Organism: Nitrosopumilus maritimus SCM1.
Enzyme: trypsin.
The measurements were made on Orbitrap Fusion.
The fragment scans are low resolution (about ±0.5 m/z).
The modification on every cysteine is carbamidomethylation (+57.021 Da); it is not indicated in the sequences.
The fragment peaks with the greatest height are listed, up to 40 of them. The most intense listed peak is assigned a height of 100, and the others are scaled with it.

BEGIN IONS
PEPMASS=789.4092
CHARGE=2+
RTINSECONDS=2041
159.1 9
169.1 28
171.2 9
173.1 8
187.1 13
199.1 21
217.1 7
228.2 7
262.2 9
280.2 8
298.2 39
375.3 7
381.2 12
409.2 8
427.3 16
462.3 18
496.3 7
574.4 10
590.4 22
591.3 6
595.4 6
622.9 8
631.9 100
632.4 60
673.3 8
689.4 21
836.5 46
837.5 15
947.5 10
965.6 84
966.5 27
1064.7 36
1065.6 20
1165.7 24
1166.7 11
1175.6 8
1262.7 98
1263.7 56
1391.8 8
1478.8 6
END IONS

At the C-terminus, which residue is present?
Lysine, i.e. K.

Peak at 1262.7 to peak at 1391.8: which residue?
The match is glutamate (E): gap 129.1, residue mass 129.0.

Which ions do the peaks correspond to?
159.1,a2
169.1,b2-H2O
187.1,b2
262.2,y2
298.2,b3-H2O
375.3,y3
462.3,y4
496.3,b5-H2O
574.4,y10-H2O++
590.4,y5
591.3,y5 M+1
595.4,b6-H2O
622.9,y11-H2O++
631.9,y11++
689.4,y6
836.5,y7
837.5,y7 M+1
947.5,y8-H2O
965.6,y8
966.5,y8 M+1
1064.7,y9
1065.6,y9 M+1
1165.7,y10
1166.7,y10 M+1
1175.6,a11
1262.7,y11
1263.7,y11 M+1
1391.8,y12
1478.8,y13

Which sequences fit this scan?
VSEPTVEFVQSLDK
Assignment confidence: 0.99

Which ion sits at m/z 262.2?
The peak at m/z 262.2 comes from y2, that is, the last 2 residues (DK), charge 1+.

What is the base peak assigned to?
What appears at m/z 631.9 is y11++, namely the last 11 residues (PTVEFVQSLDK), charge 2+.

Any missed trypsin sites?
No, none.

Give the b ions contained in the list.
b2.